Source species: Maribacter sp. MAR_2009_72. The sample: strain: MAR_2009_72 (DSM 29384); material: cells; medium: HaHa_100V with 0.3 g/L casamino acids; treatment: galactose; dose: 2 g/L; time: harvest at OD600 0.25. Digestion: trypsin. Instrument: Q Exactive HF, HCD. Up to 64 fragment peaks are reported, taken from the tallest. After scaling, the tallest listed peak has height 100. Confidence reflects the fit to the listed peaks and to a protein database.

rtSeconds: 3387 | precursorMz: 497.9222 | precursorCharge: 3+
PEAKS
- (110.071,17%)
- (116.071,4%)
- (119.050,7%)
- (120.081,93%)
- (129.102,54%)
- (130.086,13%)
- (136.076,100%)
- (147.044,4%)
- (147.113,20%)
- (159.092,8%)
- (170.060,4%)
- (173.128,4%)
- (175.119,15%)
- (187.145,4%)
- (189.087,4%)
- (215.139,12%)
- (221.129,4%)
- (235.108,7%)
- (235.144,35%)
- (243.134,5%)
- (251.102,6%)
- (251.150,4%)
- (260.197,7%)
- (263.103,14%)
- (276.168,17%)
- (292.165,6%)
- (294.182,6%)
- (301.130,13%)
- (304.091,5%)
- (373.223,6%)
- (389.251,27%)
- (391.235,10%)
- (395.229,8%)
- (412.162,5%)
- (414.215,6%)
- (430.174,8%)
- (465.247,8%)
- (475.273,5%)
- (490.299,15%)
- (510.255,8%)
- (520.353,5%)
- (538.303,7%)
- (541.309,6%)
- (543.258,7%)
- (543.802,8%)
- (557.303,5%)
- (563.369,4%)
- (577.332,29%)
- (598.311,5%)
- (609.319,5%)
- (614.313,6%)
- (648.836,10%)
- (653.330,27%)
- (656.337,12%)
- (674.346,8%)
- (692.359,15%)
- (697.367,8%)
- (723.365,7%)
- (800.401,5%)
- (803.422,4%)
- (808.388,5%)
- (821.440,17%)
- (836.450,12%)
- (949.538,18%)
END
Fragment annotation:
175.119	y1
276.168	y2
389.251	y3
490.299	y4
577.332	y5
692.359	y6
292.165	b2
391.235	b3
538.303	b4
653.330	b5
800.401	b6
674.346	y6-18
373.223	b3-18
543.258	b9-18^2+
187.145	int TL-28
189.087	int ST
215.139	int TL
235.108	int FD-28
263.103	int FD
120.081	immonium F
136.076	immonium Y
Shortlist: {"KYVFDFDSTLTR": 0.99}
PTMs: none
Formula: C69H102N16O21
Calculated monoisotopic mass: 1490.7405 Da
Intensity explained: 51%
Bond coverage: 10 of 11
Observed mass: 1490.745 Da